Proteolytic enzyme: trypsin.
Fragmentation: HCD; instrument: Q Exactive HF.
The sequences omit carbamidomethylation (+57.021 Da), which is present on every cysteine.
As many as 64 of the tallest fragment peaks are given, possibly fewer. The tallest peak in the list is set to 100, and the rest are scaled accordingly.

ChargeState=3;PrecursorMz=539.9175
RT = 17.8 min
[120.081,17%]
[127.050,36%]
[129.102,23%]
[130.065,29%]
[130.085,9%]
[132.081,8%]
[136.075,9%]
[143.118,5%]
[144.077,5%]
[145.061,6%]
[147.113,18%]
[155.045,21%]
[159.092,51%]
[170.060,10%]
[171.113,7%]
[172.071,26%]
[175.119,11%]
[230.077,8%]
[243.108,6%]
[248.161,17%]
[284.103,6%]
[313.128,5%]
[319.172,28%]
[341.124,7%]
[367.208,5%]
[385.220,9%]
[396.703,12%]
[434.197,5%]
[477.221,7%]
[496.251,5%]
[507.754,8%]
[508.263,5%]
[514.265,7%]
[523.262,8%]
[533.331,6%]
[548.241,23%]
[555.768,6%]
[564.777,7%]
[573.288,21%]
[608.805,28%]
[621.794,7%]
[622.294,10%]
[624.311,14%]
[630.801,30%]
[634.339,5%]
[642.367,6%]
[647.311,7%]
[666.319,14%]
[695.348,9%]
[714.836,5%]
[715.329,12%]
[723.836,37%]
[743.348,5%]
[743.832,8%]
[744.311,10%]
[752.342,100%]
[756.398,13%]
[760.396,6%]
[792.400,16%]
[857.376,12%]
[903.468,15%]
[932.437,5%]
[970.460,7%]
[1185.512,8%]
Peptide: GNWDNQFNKEHTK (prob. 99%)
PTMs: none; Calculated mass: 1616.7332 Da; Share of listed intensity explained: 45%; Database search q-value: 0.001; Observed mass: 1616.731 Da
Interpreted peaks:
- y1, 147.113
- y2, 248.161
- y3, 385.220
- y4, 514.265
- y6, 756.398
- y7, 903.468
- y9^2, 573.288
- y10^2, 630.801
- y11^2, 723.836
- b2, 172.071
- y1-H2O, 129.102
- y1-NH3, 130.085
- y3-H2O, 367.208
- y4-H2O, 496.251
- y8-NH3^2, 507.754
- y9-NH3^2, 564.777
- y10-H2O^2, 621.794
- y10-NH3^2, 622.294
- y11-H2O^2, 714.836
- y11-NH3^2, 715.329
- b2-NH3, 155.045
- b3-NH3, 341.124
- a2, 144.077
- int DN, 230.077
- int NQ, 243.108
- imm F, 120.081
- imm W, 159.092